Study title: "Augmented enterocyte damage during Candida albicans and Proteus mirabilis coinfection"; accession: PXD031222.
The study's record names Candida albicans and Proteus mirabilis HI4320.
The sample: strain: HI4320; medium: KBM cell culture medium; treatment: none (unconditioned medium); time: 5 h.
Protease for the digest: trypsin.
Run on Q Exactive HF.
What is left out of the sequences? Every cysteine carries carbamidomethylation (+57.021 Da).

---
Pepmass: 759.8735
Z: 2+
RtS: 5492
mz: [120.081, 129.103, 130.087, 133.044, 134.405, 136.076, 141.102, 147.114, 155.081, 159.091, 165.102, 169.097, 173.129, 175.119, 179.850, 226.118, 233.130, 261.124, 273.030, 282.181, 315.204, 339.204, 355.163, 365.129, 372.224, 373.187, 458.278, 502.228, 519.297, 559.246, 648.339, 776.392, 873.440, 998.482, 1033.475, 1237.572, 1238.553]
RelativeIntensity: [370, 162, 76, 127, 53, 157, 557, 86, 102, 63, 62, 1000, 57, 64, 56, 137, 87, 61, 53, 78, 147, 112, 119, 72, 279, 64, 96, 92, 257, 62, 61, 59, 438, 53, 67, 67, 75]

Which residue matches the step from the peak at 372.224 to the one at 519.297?
gap=147.073; residue=phenylalanine (F); residue mass=147.068

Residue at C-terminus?
It is lysine (K).

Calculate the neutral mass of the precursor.
(m/z − 1.00728) × 2 = 1517.732 Da.

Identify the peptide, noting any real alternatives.
1) PAIGFCPGAEFGPAK [99%]

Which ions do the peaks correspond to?
F immonium 120.081; y1-H2O 129.103; y1-NH3 130.087; C(cam) immonium 133.044; a2 141.102; y1 147.114; internal PG 155.081; b2 169.097; internal PGA 226.118; b3 282.181; y3 315.204; b4 339.204; internal PGAE 355.163; internal GFC 365.129; y4 372.224; internal FGPA 373.187; internal PGAEF 502.228; y5 519.297; y6 648.339; y8 776.392; y9 873.440; y10 1033.475; y12 1237.572

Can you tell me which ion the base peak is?
m/z 169.097 represents b2, namely the first 2 residues (PA), charge 1+.

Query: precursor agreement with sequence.
That is an error of -0.8 ppm, since the calculated m/z is 759.8741.